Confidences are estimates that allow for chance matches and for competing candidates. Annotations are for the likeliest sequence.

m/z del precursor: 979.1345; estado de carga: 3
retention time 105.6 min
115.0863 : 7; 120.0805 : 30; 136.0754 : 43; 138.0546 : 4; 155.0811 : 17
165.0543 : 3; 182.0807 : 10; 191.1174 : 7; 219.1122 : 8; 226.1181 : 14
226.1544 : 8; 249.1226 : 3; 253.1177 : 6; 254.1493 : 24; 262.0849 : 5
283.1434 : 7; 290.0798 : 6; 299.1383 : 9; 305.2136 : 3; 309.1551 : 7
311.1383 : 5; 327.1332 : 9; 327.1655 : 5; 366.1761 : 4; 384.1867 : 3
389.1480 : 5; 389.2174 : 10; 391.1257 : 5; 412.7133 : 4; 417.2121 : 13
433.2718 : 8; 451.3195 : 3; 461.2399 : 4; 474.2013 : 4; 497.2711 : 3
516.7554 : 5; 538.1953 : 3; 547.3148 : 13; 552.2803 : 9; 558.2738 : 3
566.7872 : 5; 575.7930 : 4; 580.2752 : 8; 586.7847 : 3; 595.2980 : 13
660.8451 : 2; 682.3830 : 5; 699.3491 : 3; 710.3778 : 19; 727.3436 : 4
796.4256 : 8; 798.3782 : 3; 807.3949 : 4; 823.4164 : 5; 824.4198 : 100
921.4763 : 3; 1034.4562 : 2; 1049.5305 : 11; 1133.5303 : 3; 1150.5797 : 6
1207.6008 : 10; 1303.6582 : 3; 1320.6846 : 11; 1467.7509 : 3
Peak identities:
182.0807	y1
253.1177	y2
433.2718	b1
547.3148	b2
710.3778	b3
824.4198	b4
921.4763	b5
1049.5305	b6
1150.5797	b7
1207.6008	b8
1320.6846	b9
1467.7509	b10
807.3949	b4-17
1303.6582	b9-17
682.3830	a3
796.4256	a4
155.0811	int. PG
191.1174	int. FA-28
219.1122	int. FA
226.1181	int. PQ
249.1226	int. FT
254.1493	int. VPG
262.0849	int. TC(+57.02)
283.1434	int. YF-28
290.0798	int. C(+57.02)E
299.1383	int. YY-28
309.1551	int. PQT-18
311.1383	int. YF
327.1332	int. YY
327.1655	int. PQT
384.1867	int. PQTG
389.1480	int. C(+57.02)EV
391.1257	int. TC(+57.02)E
417.2121	int. PGVY
474.2013	int. YYF
497.2711	int. PQTGI
538.1953	int. FTC(+57.02)E
580.2752	int. PGVYY
727.3436	int. PGVYYF
120.0805	immonium F
136.0754	immonium Y
305.2136	intact tag
Shortlist:
1. (+304.21)-QNYNPQTGIFTC(+57.02)EVPGVYYFAY [0.99]
Modified residues: a TMTpro tag on the N-terminus and carbamidomethylation on C12
Calculated monoisotopic mass: 2934.3859 Da
Precursor error: -1.4 ppm
Bonds covered: 12 of 21
Source protein: Collagen alpha-1(VIII) chain (COL8A1, P27658)
Taxon: Homo sapiens
Neutral mass: 2934.382 Da
Stretches of unproven order: T11-F20

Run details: Organism of origin: Homo sapiens. Enzyme: trypsin. Note that the data were acquired on Orbitrap Exploris 480 with HCD fragmentation.